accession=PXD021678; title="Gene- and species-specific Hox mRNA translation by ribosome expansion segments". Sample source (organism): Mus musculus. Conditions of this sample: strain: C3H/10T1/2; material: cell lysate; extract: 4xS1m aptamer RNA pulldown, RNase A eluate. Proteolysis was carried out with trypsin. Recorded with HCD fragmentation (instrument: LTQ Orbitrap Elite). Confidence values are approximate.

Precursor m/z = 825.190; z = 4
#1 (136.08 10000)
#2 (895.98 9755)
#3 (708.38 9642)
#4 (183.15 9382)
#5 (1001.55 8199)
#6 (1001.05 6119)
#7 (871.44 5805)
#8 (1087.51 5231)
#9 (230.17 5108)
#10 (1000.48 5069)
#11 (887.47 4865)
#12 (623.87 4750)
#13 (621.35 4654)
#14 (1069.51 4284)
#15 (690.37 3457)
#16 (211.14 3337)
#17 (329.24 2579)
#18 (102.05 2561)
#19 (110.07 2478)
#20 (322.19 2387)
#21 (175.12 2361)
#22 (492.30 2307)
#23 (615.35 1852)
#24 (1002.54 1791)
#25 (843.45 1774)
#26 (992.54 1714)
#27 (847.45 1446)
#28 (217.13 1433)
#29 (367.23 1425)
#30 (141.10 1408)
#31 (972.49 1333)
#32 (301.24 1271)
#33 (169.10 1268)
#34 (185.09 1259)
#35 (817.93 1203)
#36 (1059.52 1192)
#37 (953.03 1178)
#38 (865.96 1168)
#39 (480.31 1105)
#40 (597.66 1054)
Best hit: [TMT6plex]-VYESYESPLPIPFGQDQGPRK[TMT6plex]EFR
Confidence: 0.99
Other contenders: nothing close
Modified residues: a TMT 6/10/11-plex tag on the N-terminus and a TMT 6/10/11-plex tag on K21
Chemical formula: C146[13C]8H231N35[15N]2O43
Intensity explained: 90%
Protein: tRNA-splicing endonuclease subunit Sen2 (Tsen2, Q6P7W5)
Residues: 15-38
Protein's organism: Mus musculus
Residues the ladder does not order: P8-L9, P10-I11, F13-D16, Q17-E22
Fragment annotation:
immonium Y	136.08
y13++	895.98
b4	708.38
internal PL-CO	183.15
y15++ iso1	1001.55
y15++	1001.05
b5	871.44
b7	1087.51
tag ion	230.17
b6	1000.48
y13-NH3++	887.47
y8++	623.87
b3	621.35
b7-H2O	1069.51
b4-H2O	690.37
internal PL	211.14
b1	329.24
immonium E	102.05
y2	322.19
y1	175.12
b2	492.30
y8-NH3++	615.35
a5	843.45
y15-NH3++	992.54
y12++	847.45
a6	972.49
a1	301.24
internal SP	185.09
a7	1059.52
y13+++	597.66